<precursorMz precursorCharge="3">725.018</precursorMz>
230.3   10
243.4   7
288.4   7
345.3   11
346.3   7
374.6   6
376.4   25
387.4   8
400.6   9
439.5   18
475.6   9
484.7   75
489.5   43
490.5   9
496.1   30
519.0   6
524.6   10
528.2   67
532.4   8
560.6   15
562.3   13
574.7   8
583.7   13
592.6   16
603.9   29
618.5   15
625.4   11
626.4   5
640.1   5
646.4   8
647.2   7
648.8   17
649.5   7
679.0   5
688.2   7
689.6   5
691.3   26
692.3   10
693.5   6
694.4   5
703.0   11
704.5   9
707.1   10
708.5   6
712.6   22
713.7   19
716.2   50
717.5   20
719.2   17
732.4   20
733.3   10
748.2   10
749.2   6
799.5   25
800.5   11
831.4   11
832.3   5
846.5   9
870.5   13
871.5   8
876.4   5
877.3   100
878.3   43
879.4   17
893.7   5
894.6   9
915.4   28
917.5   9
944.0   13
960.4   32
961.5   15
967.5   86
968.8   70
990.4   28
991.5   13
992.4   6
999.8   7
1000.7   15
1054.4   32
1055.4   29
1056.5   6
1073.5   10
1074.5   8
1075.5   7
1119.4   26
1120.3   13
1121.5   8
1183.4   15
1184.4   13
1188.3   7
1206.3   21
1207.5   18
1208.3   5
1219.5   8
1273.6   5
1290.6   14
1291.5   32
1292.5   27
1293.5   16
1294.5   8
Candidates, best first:
- (tmt)-N(deam)GC(cam)EGEIESPASSTHVLR (confidence 95%)
PTMs: a TMT 6/10/11-plex tag on the N-terminus, deamidation on N1 and carbamidomethylation on C3
Molecular formula: C86[13C]4H146N25[15N]O34S
Monoisotopic mass: 2172.0320 Da
Intensity explained: 46%
Backbone bonds with an ion: 12 of 17
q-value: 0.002
Source protein: Integrin beta-5 (Itgb5, O70309)
Observed mass: 2172.032 Da
Order taken from the database: G2-C3, T14-H15, V16-R18
Fragment matches:
345.3	b(1)
387.4	y(3)
484.7	y(9)++
528.2	y(10)++
562.3	b(3)
592.6	y(11)++
603.9	b(9)++
625.4	y(5)
626.4	y(5) 13C
648.8	y(12)++
679.0	b(11)-H2O++
691.3	b(4)
692.3	b(4) 13C
719.2	prec-H2O+++
748.2	b(5)
749.2	b(5) 13C
799.5	y(7)
800.5	y(7) 13C
870.5	y(8)
871.5	y(8) 13C
877.3	b(6)
878.3	b(6) 13C
967.5	y(9)
990.4	b(7)
991.5	b(7) 13C
1054.4	y(10)
1119.4	b(8)
1120.3	b(8) 13C
1183.4	y(11)
1184.4	y(11) 13C
1206.3	b(9)
1207.5	b(9) 13C

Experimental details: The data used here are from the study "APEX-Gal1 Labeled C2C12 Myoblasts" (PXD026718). Species sampled: Mus musculus. The sample was digested using trypsin. Note that the data were acquired on Orbitrap Fusion with CID fragmentation. Fragment m/z values are accurate only to about 0.5.